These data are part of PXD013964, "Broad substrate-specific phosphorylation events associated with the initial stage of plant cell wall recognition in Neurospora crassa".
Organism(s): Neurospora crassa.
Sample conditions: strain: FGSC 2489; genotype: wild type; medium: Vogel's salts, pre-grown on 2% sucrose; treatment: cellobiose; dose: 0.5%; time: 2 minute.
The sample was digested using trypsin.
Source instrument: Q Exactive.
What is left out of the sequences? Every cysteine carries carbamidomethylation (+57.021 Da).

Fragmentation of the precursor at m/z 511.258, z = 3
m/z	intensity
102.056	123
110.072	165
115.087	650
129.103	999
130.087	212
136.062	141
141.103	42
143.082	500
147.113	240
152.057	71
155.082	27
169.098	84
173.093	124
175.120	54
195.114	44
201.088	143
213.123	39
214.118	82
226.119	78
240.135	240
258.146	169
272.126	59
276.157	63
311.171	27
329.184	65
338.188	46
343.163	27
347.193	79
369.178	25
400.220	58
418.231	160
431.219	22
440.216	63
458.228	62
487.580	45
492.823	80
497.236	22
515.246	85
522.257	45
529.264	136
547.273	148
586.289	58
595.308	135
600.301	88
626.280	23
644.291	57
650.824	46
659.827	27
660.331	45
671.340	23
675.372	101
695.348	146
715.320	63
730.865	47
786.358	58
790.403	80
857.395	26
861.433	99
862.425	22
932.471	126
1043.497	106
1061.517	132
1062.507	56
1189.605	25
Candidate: AAAEKEAADKEAAEK (prob. 99%)
Molecular formula: C63H106N18O26; Protein: MIF4G domain-containing protein (NCU07868, U9WGE0); Protein positions: 663-677; Order not fixed by the main ion series: none
Assignments: 102.056 immonium E, 115.087 a2+, 129.103 y1-H2O+, 130.087 y1-NH3+, 143.082 b2+, 147.113 y1+, 173.093 int AE-CO, 201.088 int AE, 214.118 b3+, 258.146 y2-H2O+, 272.126 int AAE, 276.157 y2+, 329.184 y3-H2O+, 338.188 y6++, 343.163 b4+, 347.193 y3+, 400.220 y4-H2O+, 418.231 y4+, 431.219 y8++, 458.228 y9-NH3++, 487.580 y14+++, 522.257 y10-H2O++, 529.264 y5-H2O+, 547.273 y5+, 595.308 y11++, 600.301 b6+, 650.824 y12-H2O++, 659.827 y12++, 671.340 b7+, 675.372 y6+, 695.348 y13++, 730.865 y14++, 790.403 y7+, 857.395 b9+, 861.433 y8+, 932.471 y9+, 1043.497 y10-H2O+, 1061.517 y10+, 1189.605 y11+